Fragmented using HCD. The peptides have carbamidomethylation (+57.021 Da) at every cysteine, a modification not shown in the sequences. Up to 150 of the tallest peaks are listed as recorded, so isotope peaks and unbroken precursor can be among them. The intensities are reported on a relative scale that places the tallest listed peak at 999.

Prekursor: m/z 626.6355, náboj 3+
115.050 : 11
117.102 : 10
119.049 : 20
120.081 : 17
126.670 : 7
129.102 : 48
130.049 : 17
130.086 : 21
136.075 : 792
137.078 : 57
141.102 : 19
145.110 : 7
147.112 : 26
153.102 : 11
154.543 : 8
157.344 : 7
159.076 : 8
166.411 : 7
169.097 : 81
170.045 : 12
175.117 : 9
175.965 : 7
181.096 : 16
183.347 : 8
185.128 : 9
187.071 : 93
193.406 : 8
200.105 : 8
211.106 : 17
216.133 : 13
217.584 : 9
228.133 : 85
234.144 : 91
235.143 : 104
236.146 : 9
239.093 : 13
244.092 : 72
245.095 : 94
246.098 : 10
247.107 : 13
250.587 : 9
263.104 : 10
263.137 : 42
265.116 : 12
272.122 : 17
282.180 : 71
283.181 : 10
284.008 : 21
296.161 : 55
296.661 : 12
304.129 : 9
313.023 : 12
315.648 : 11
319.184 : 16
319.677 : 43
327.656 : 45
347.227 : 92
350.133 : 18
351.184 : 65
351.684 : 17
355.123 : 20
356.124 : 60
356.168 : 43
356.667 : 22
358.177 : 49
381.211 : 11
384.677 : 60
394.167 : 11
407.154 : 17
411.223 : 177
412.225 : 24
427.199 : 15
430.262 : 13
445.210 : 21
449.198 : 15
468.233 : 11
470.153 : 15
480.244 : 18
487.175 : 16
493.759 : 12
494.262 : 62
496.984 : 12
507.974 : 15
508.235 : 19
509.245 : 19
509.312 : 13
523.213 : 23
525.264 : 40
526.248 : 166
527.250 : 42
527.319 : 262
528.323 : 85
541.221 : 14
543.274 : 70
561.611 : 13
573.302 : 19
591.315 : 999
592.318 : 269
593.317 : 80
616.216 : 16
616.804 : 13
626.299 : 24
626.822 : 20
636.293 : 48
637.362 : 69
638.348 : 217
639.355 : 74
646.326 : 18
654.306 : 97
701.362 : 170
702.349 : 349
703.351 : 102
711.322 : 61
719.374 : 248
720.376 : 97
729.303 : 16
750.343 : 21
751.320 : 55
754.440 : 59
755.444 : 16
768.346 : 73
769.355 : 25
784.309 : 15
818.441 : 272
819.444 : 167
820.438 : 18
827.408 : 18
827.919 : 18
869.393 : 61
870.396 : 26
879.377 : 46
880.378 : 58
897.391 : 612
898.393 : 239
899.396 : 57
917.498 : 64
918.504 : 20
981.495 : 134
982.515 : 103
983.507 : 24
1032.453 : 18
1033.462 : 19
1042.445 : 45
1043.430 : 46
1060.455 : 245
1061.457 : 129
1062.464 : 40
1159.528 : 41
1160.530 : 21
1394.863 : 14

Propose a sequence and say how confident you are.
PAIEDQGGEYVQPM(ox)LSK
Reliability: confident
Next best: none in contention

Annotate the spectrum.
[(147.112, "y1"), (234.144, "y2"), (347.227, "y3"), (494.262, "y4"), (591.315, "y5"), (296.161, "y5^2+"), (719.374, "y6"), (818.441, "y7"), (981.495, "y8"), (169.097, "b2"), (282.180, "b3"), (411.223, "b4"), (526.248, "b5"), (654.306, "b6"), (711.322, "b7"), (768.346, "b8"), (897.391, "b9"), (1060.455, "b10"), (1159.528, "b11"), (129.102, "y1-18"), (130.086, "y1-17"), (216.133, "y2-18"), (430.262, "y4-64"), (527.319, "y5-64"), (573.302, "y5-18"), (701.362, "y6-18"), (702.349, "y6-17"), (351.184, "y6-18^2+"), (754.440, "y7-64"), (508.235, "b5-18"), (636.293, "b6-18"), (750.343, "b8-18"), (751.320, "b8-17"), (879.377, "b9-18"), (1042.445, "b10-18"), (1043.430, "b10-17"), (141.102, "a2"), (869.393, "a9"), (1032.453, "a10"), (115.050, "int(GG)"), (159.076, "int(GE-28)"), (185.128, "int(AI)"), (187.071, "int(GE)"), (228.133, "int(VQ)"), (235.143, "int(YV-28)"), (244.092, "int(DQ)"), (245.095, "int(PM(ox))"), (263.137, "int(YV)"), (350.133, "int(GEY)"), (358.177, "int(PM(ox)L)"), (407.154, "int(GGEY)"), (445.210, "int(PM(ox)LS)"), (449.198, "int(GEYV)"), (136.075, "immonium Y"), (137.078, "immonium Y isotope"), (236.146, "int(YV-28) isotope"), (246.098, "int(PM(ox)) isotope"), (283.181, "b3 isotope"), (296.661, "y5^2+ isotope"), (351.684, "y6-18^2+ isotope"), (412.225, "b4 isotope"), (527.250, "b5 isotope"), (528.323, "y5-64 isotope"), (592.318, "y5 isotope"), (593.317, "y5 2nd isotope"), (703.351, "y6-17 isotope"), (720.376, "y6 isotope"), (755.444, "y7-64 isotope"), (769.355, "b8 isotope"), (819.444, "y7 isotope"), (870.396, "a9 isotope"), (898.393, "b9 isotope"), (899.396, "b9 2nd isotope"), (1033.462, "a10 isotope"), (1061.457, "b10 isotope"), (1062.464, "b10 2nd isotope"), (1160.530, "b11 isotope")]

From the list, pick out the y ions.
y1, y2, y3, y4, y5, y6, y7 and y8.